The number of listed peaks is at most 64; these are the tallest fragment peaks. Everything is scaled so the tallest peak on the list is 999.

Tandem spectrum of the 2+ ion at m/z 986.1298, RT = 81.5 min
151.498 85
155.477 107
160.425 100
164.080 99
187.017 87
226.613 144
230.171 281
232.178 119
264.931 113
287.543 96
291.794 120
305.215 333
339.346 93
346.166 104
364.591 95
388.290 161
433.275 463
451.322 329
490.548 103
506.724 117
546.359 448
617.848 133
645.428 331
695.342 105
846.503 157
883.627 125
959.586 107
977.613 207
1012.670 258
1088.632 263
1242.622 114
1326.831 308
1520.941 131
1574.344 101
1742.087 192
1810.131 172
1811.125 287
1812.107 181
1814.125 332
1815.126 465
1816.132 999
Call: [TMTpro]-QIVSNLEK[TMTpro]K[TMTpro] (0.50); [TMTpro]-QLVSNLEK[TMTpro]K[TMTpro] (0.50)
The I/L forms fit the peaks equally well.
Annotation (best match): y1+ = 451.32 | y2+ = 883.63 | y3+ = 1012.67 | y6+ = 1326.83 | b1+ = 433.28 | b2+ = 546.36 | b3+ = 645.43 | b5+ = 846.50 | b6+ = 959.59 | b7+ = 1088.63 | b8+ = 1520.94 | precursor-NH3++ = 977.61 | cleaved tag = 305.22

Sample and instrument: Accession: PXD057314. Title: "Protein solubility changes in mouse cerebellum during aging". The analysed material came from Mus musculus. Sample conditions: run type: fraction series; material: cerebellum; fraction: 20. Proteolytic enzyme: trypsin. Peptides were fragmented with HCD and the spectra were recorded on Orbitrap Exploris 480.